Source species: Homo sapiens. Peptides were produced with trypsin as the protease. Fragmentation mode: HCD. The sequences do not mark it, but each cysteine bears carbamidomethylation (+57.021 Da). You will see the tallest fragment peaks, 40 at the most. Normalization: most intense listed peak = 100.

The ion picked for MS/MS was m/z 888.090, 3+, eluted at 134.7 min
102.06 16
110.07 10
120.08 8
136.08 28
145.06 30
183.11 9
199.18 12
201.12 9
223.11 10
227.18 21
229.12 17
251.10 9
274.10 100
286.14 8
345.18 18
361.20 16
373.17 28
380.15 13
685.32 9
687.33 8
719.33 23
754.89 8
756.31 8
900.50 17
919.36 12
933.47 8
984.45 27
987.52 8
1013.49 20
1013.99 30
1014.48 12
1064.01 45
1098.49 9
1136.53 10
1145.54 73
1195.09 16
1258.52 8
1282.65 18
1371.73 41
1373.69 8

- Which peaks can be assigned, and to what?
  102.06 E immonium, 110.07 H immonium, 136.08 Y immonium, 145.06 b2, 183.11 VT-H2O internal, 201.12 VT internal, 229.12 EV internal, 274.10 b3, 286.14 GEV internal, 345.18 a4, 361.20 y2, 373.17 b4, 754.89 y13^2+, 900.50 y7, 933.47 y16^2+, 987.52 y8, 1013.49 y17^2+, 1013.99 y17^2+ 13C, 1064.01 y18^2+, 1136.53 y19-H2O^2+, 1145.54 y19^2+, 1195.09 y20^2+, 1371.73 y12

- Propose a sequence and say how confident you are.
  #1 SGEVYTCQ(deam)VEHPSVTSPLTVEWR | almost certain, 99%

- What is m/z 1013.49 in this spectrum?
  Assignment for m/z 1013.49: y17^2+, i.e. the last 17 residues (CQVEHPSVTSPLTVEWR), charge 2+.

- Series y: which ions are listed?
  y2, y7, y8, y12, y13, y16, y17, y18, y19 and y20.